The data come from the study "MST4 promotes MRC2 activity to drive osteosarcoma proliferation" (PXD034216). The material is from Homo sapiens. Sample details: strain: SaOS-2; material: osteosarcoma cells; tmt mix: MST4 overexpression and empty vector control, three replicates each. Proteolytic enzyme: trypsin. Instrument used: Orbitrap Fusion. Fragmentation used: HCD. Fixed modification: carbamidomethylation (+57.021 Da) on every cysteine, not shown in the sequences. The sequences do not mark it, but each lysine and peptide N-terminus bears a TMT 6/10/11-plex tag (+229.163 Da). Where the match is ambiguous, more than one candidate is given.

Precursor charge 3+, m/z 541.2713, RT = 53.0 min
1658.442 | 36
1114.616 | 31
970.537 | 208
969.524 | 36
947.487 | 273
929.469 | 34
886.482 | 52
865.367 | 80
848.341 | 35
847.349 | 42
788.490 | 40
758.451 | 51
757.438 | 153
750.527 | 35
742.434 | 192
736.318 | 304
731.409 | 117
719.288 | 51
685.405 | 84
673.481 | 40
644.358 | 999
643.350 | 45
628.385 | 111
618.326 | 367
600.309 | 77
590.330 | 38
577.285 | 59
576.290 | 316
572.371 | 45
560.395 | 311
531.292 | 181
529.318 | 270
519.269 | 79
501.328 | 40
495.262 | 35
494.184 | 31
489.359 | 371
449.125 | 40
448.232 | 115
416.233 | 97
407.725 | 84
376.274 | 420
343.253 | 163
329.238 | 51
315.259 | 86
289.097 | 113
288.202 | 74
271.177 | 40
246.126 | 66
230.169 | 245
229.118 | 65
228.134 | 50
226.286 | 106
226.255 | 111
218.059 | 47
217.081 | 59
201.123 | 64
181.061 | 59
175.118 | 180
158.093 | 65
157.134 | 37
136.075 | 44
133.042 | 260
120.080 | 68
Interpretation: LWDIECGACLR
Probability correct: 0.99
Chemical formula: C67[13C]4H113N18[15N]O20S2; Precursor mass error: -2.1 ppm; Matched intensity: 43%; Bonds covered: 9 of 10; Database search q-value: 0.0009; Stretches of unproven order: W2-D3
What each peak is: 133.04 immonium C(cam), 158.09 y1-NH3, 175.12 y1, 230.17 whole tag, 271.18 y2-NH3, 288.20 y2, 289.10 internal CGA, 315.26 a1, 343.25 b1, 448.23 y3, 449.13 internal CGAC, 519.27 y4, 576.29 y5, 644.36 b3, 719.29 y6-NH3, 736.32 y6, 757.44 b4, 847.35 y7-H2O, 848.34 y7-NH3, 865.37 y7, 886.48 b5